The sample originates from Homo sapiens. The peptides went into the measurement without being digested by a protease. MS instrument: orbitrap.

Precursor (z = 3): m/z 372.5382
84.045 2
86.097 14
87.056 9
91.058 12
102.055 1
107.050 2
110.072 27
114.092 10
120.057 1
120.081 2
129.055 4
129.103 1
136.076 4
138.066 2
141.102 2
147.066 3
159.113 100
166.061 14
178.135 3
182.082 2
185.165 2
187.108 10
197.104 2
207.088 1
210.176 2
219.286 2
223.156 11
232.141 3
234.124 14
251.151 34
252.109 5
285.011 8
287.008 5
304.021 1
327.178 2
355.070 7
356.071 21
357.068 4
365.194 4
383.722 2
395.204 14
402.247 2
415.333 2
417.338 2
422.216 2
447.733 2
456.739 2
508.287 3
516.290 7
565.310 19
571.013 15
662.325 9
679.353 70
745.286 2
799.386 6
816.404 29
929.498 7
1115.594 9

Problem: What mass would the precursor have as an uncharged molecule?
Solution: 1114.593 Da, obtained as 3 × (m/z − 1.00728).

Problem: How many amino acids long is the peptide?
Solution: 10 residues in total.

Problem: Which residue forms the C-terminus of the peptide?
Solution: Tyrosine, i.e. Y.

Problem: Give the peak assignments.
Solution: 182.08 [y1]; 395.20 [y3]; 508.29 [y4]; 565.31 [y5]; 679.35 [y6]; 816.40 [y7]; 929.50 [y8]; 187.11 [b2]; 662.33 [y6-NH3]; 799.39 [y7-NH3]; 456.74 [y8-NH3++]; 159.11 [a2]; 1115.59 [precursor]; 223.16 [int. LH-CO]; 251.15 [int. LH]; 252.11 [int. HN]; 365.19 [int. LHN]; 422.22 [int. LHNG]; 86.10 [imm L/I]; 87.06 [imm N]; 110.07 [imm H]; 136.08 [imm Y]

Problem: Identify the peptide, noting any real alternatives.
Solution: {"SVLHNGLGRY": "99%"}

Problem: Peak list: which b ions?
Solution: b2.

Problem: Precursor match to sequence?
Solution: With a calculated m/z of 372.5367, the error comes to +4.0 ppm.

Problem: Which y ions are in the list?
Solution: y1, y3, y4, y5, y6, y7 and y8.